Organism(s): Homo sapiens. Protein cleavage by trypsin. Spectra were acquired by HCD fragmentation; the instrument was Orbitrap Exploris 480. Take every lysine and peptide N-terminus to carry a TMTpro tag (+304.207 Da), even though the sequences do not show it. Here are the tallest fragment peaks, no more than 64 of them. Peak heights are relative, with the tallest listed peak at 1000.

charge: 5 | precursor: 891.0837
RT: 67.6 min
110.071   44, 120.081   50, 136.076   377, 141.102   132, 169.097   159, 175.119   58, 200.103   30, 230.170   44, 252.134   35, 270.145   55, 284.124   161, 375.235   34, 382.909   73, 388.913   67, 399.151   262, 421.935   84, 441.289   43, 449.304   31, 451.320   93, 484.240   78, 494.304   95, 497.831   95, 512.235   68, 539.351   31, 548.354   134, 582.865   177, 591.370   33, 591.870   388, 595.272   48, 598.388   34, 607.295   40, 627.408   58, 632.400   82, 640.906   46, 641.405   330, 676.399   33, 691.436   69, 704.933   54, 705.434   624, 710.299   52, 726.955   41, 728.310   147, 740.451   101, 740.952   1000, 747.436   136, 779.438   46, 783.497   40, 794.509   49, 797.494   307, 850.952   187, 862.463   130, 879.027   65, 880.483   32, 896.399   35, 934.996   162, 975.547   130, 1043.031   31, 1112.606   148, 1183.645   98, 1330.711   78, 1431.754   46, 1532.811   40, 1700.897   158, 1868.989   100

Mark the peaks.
[(740.95, "b9++"), (705.43, "b8++"), (591.87, "b6++"), (136.08, "immonium Y"), (641.41, "b7++"), (797.49, "b10++"), (399.15, "internal-PADD"), (850.95, "y16++"), (582.87, "b6-H2O++"), (935.00, "y18++"), (284.12, "internal-PAD"), (169.10, "internal-PA"), (1700.90, "y16"), (1112.61, "y10"), (747.44, "y7"), (548.35, "b5++"), (141.10, "internal-PA-CO"), (975.55, "y9"), (862.46, "y8"), (1868.99, "y18"), (1183.65, "y11"), (497.83, "b4++"), (632.40, "b7-H2O++"), (1330.71, "y12"), (512.24, "internal-PADDL"), (879.03, "b11++"), (175.12, "y1"), (270.15, "internal-PAT"), (120.08, "immonium F"), (1431.75, "y13"), (110.07, "immonium H"), (441.29, "b3++"), (1532.81, "y14"), (252.13, "internal-PAT-H2O"), (375.24, "y3"), (676.40, "y6"), (539.35, "b5-H2O++"), (1043.03, "y20++"), (200.10, "internal-QA")]

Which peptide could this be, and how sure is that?
KGSITSVQAIYVPADDLTDPAPATTFAHLDATTVLSR (confidence 99%)

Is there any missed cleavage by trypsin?
Yes, 1: after K1.

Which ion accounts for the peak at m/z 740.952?
The signal at m/z 740.952 is annotated b9++: the first 9 residues (KGSITSVQA), charge 2+.

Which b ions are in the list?
b3, b4, b5, b6, b7, b8, b9, b10 and b11.